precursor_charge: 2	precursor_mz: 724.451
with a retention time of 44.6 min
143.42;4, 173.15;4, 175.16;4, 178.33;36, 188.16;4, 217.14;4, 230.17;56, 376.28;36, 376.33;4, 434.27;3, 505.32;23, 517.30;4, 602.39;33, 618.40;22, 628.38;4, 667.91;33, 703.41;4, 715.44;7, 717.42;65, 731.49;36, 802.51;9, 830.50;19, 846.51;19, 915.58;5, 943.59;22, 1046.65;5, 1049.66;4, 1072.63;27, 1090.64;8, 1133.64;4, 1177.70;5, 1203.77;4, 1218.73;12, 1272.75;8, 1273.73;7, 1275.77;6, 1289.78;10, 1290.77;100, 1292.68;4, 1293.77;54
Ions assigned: y1 at 376.28; y2 at 505.32; y3 at 618.40; y4 at 731.49; y5 at 846.51; y6 at 1203.77; y7^2+ at 667.91; b3 at 602.39; b4 at 717.42; b5 at 830.50; b6 at 943.59; b7 at 1072.63; a2 at 217.14; a5 at 802.51; precursor-H2O^2+ at 715.44; whole tag at 230.17
Peptide call: IMK[TMT6plex]DILEK[TMT6plex] 0.99
PTMs: a TMT 6/10/11-plex tag on K3 and a TMT 6/10/11-plex tag on K8; Formula: C60[13C]8H120N12[15N]2O17S; Explained intensity: 58%; Backbone bonds with an ion: 7 of 7; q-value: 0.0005; Protein match: Heat shock protein HSP 90-alpha (HSP90AA1, P07900); Organism: Homo sapiens; Neutral mass: 1446.887 Da; Stretches of unproven order: none

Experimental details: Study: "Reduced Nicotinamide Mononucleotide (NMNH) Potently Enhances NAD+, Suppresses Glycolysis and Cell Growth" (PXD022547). The sample analysed here came from Homo sapiens. The protein sample was treated with trypsin for digestion. Spectra were acquired by HCD fragmentation; the instrument was Orbitrap Fusion Lumos.